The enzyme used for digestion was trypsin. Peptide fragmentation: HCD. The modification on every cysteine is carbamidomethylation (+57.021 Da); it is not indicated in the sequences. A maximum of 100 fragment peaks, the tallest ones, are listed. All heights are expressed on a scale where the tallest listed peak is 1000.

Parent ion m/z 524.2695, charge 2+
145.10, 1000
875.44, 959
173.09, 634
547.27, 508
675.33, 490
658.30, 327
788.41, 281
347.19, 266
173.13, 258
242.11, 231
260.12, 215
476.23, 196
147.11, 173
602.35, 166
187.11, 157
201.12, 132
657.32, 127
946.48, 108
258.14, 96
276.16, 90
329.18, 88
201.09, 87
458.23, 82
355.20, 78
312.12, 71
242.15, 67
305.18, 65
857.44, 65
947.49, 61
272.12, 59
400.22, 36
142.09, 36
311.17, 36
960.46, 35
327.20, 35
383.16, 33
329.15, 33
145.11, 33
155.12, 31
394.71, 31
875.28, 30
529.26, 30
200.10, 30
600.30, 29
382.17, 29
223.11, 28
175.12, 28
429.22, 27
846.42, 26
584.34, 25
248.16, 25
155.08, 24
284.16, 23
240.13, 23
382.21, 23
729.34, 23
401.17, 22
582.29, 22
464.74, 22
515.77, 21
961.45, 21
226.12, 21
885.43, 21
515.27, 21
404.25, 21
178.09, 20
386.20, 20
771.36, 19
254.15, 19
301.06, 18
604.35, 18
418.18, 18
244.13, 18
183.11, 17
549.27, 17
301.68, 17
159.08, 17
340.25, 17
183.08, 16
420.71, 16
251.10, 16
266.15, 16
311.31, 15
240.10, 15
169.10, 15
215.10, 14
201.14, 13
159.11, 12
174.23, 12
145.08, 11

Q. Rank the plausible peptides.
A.
1. TASLQAEAEK [high]

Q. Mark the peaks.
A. [(145.10, "a2"), (147.11, "y1"), (155.08, "b2-H2O"), (159.08, "int. AS"), (173.09, "b2"), (173.13, "int. SL-CO"), (183.08, "int. AE-H2O"), (183.11, "int. SL-H2O"), (200.10, "int. QA"), (201.09, "int. AE"), (201.12, "int. SL"), (242.11, "b3-H2O"), (242.15, "int. LQ"), (258.14, "y2-H2O"), (260.12, "b3"), (272.12, "int. AEA"), (276.16, "y2"), (329.15, "int. QAE"), (329.18, "y3-H2O"), (347.19, "y3"), (355.20, "b4-H2O"), (386.20, "y7-NH3^2"), (394.71, "y7^2"), (400.22, "int. ASLQ"), (401.17, "int. AEAE"), (429.22, "y8-H2O^2"), (458.23, "y4-H2O"), (464.74, "y9-H2O^2"), (476.23, "y4"), (529.26, "y5-H2O"), (547.27, "y5"), (657.32, "y6-H2O"), (658.30, "y6-NH3"), (675.33, "y6"), (788.41, "y7"), (857.44, "y8-H2O"), (875.44, "y8"), (946.48, "y9")]

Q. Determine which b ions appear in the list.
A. b2 and b3.

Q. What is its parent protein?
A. FHA domain-containing protein (Bd0474, Q6MQJ2, Bdellovibrio bacteriovorus), residues 567 to 576.

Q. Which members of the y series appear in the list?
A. y1, y2, y3, y4, y5, y6, y7, y8 and y9.